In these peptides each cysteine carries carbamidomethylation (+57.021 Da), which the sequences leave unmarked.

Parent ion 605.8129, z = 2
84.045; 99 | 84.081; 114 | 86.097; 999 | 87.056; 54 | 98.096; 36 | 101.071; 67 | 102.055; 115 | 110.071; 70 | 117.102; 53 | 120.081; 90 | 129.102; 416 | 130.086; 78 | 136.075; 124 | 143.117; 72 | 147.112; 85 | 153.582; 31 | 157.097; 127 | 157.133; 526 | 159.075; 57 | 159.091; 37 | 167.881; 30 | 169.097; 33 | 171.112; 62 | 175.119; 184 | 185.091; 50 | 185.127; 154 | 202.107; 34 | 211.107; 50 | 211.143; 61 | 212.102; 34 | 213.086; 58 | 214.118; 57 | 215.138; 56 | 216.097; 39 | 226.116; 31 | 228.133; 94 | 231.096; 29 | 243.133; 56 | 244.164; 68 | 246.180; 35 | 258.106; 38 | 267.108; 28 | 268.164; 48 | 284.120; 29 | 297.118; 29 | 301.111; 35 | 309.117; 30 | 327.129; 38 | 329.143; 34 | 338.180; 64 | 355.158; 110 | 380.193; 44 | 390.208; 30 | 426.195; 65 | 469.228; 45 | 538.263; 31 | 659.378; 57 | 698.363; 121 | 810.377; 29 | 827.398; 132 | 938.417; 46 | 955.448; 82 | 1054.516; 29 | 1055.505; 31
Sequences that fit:
1. GVVQEFNVYR (0.99)
Elemental formula: C55H83N15O16
Bonds covered: 6 of 9
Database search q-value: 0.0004
Protein: Alpha,alpha-trehalose-phosphate synthase (UDP-forming) (NITMOv2_2494, A0A0K2GE99)
Residues: 705-714
Species: Nitrospira moscoviensis
Observed mass: 1209.611 Da
Interpreted peaks:
84.045,imm. E-H2O
87.056,imm. N
101.071,imm. Q
102.055,imm. E
120.081,imm. F
129.102,a2
136.075,imm. Y
157.097,b2
175.119,y1
338.180,y2
469.228,y7-H2O++
698.363,y5
810.377,y6-NH3
827.398,y6
938.417,y7-NH3
955.448,y7
1054.516,y8

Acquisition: Species sampled: Nitrospira moscoviensis. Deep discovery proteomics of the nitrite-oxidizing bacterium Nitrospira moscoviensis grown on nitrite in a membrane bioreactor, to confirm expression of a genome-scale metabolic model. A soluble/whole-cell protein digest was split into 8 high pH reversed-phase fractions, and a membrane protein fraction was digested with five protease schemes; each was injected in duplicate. Conditions of this sample: run type: fraction series; strain: M-1; genome: NZ_CP011801.1; material: cells; medium: NOB mineral salts medium with nitrite; setting: membrane bioreactor, steady state; extract: soluble protein fraction, high pH reversed-phase fractionated; fraction: high pH fraction 3. The digest was prepared with trypsin. The mass spectrometer was Q Exactive.